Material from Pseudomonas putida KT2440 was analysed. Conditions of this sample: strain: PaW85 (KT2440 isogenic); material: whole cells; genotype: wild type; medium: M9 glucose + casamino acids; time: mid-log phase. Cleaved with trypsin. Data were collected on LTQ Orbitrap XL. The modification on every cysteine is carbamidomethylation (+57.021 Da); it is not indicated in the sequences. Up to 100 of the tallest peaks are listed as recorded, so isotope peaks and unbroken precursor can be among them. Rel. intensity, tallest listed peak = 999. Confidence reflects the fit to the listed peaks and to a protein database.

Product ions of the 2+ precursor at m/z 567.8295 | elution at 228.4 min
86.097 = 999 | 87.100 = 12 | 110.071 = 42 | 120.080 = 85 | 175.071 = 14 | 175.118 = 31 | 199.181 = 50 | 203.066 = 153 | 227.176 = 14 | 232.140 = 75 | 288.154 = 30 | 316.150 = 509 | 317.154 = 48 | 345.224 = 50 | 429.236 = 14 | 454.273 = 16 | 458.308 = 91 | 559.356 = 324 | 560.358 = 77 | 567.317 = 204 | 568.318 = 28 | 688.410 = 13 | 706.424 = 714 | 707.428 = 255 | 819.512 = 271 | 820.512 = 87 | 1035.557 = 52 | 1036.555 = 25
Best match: SDLLFTILGR (confidence 99%)
Modifications: none | Molecular formula: C52H87N13O15 | Theoretical neutral mass: 1133.6445 Da | Error: -0.0 ppm | Bond coverage: 8 of 9 | Source protein: Membrane protein (PP_0707, Q88PZ1) | Protein positions: 766-775 | Protein's organism: Pseudomonas putida
Ions assigned: 86.097 immonium L/I; 87.100 immonium L/I isotope; 120.080 immonium F; 175.071 a(2); 175.118 y(1); 199.181 internal LL-CO; 203.066 b(2); 227.176 internal LL; 232.140 y(2); 288.154 a(3); 316.150 b(3); 317.154 b(3) isotope; 345.224 y(3); 429.236 b(4); 458.308 y(4); 559.356 y(5); 560.358 y(5) isotope; 688.410 y(6)-H2O; 706.424 y(6); 707.428 y(6) isotope; 819.512 y(7); 820.512 y(7) isotope